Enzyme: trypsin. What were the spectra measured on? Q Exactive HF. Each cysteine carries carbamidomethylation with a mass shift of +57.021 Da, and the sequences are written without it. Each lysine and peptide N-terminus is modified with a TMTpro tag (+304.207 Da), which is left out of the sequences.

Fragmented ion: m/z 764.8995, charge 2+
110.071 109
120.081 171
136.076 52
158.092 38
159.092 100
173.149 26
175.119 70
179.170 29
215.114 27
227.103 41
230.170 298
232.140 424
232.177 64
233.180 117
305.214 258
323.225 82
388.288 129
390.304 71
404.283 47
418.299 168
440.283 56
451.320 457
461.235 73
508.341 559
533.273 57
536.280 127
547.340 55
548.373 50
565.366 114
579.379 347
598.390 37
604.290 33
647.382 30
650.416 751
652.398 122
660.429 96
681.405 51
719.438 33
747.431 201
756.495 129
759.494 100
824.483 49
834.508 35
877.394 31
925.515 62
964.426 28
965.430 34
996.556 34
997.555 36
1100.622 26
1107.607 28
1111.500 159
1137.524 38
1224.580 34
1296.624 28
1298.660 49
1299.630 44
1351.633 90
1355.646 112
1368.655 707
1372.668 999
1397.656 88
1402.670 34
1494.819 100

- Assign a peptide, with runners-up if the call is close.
  LFSLCAWDGR [very strong, 99%]

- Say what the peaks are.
  * 175.119 = y1
* 232.140 = y2
* 604.290 = y5
* 877.394 = y7
* 964.426 = y8
* 1111.500 = y9
* 418.299 = b1
* 565.366 = b2
* 652.398 = b3
* 925.515 = b5
* 996.556 = b6
* 158.092 = y1-NH3
* 215.114 = y2-NH3
* 390.304 = a1
* 120.081 = immonium F
* 159.092 = immonium W
* 305.214 = intact tag
* 997.555 = b6+i

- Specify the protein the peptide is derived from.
  Metal transporter (Cnnm1, A0A8I6G7K3), residues 183 to 192.